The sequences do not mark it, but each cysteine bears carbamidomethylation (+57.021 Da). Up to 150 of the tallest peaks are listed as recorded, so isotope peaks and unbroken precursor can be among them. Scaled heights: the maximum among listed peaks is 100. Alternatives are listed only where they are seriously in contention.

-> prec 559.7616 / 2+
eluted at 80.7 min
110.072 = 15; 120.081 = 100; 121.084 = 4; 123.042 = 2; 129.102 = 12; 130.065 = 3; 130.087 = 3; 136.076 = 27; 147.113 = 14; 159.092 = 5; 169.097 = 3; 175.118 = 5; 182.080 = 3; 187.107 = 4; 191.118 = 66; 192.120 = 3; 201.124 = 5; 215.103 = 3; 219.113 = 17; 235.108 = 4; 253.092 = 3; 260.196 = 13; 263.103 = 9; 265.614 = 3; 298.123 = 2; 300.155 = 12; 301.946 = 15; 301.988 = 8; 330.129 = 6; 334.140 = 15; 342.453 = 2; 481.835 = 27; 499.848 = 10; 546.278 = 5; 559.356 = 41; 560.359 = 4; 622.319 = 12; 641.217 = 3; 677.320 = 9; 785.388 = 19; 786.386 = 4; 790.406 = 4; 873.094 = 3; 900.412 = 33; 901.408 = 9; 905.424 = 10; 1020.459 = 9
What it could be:
  AFDYGDW[+3.9949]IK, 85%
Modified residues: oxidation to kynurenine on W7; Molecular formula: C53H71N11O16; Error: +0.6 ppm; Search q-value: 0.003; Protein match: Phytyl ester synthase 1, chloroplastic (PES1, Q9ZVN2); Residues: 492-500; Protein's organism: Arabidopsis thaliana; Measured neutral mass: 1117.509 Da; Residues whose order the peaks leave open: A1-F2, G5-W7
Annotated peaks: 147.11: y1 | 260.20: y2 | 622.32: y5 | 785.39: y6 | 900.41: y7 | 219.11: b2 | 334.14: b3 | 129.10: y1-H2O | 130.09: y1-NH3 | 191.12: a2 | 235.11: internal FD-CO | 263.10: internal FD | 120.08: Imm-F | 136.08: Imm-Y | 159.09: Imm-W | 121.08: Imm-F isotope | 192.12: a2 isotope | 786.39: y6 isotope | 901.41: y7 isotope

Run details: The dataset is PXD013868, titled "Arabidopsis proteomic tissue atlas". The sample analysed here came from Arabidopsis thaliana. Sample conditions: strain: Columbia-0; genotype: wild type. Proteolytic enzyme: trypsin. Acquisition: HCD on Q Exactive HF.